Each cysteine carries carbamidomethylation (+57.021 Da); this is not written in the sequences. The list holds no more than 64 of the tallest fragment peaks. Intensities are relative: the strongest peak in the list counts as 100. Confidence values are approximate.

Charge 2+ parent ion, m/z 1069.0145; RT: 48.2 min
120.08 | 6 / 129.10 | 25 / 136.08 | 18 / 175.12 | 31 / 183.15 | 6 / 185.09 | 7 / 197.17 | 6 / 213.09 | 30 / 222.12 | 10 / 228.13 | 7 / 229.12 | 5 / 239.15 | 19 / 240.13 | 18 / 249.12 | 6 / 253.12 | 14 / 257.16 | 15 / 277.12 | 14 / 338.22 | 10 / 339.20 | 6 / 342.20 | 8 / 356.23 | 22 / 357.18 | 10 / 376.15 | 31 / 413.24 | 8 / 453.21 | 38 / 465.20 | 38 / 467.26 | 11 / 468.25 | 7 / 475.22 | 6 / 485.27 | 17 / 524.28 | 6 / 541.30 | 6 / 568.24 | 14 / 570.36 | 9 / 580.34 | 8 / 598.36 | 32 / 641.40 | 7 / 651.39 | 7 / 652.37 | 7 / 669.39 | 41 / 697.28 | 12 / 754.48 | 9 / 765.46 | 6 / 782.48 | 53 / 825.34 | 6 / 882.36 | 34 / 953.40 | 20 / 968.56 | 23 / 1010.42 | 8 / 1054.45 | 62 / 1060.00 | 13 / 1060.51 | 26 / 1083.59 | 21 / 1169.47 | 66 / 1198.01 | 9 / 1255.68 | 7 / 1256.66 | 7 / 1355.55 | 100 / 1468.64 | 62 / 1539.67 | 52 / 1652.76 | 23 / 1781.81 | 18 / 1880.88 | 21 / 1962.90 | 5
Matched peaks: 136.08: immonium Y | 175.12: y1 | 228.13: QV internal | 229.12: VE internal | 239.15: b2-H2O | 240.13: b2-NH3 | 257.16: b2 | 338.22: b3-H2O | 339.20: b3-NH3 | 342.20: VEL internal | 356.23: b3 | 357.18: QVE internal | 413.24: VELA internal | 453.21: y3 | 467.26: b4-H2O | 468.25: b4-NH3 | 485.27: b4 | 568.24: y4 | 570.36: a5 | 580.34: b5-H2O | 598.36: b5 | 641.40: a6 | 651.39: b6-H2O | 652.37: b6-NH3 | 669.39: b6 | 697.28: y5 | 754.48: a7 | 765.46: b7-NH3 | 782.48: b7 | 825.34: y6 | 882.36: y7 | 953.40: y8 | 968.56: b8 | 1054.45: y9 | 1060.00: p-H2O++ | 1060.51: p-NH3++ | 1083.59: b9 | 1169.47: y10 | 1255.68: b11 | 1355.55: y11 | 1468.64: y12 | 1539.67: y13 | 1652.76: y14 | 1781.81: y15 | 1880.88: y16 | 1962.90: b17
Leading candidate: KQVELALWDTAGQEDYDR [0.99]
Modifications: none
Chemical formula: C93H141N25O33
Theoretical neutral mass: 2136.0124 Da
Precursor error: +1.0 ppm
Explained intensity: 81%
Cleavages seen: 15 of 17
Order not fixed by the main ion series: K1-Q2, Y16-D17

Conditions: Species sampled: Homo sapiens. Fragmentation was carried out by HCD.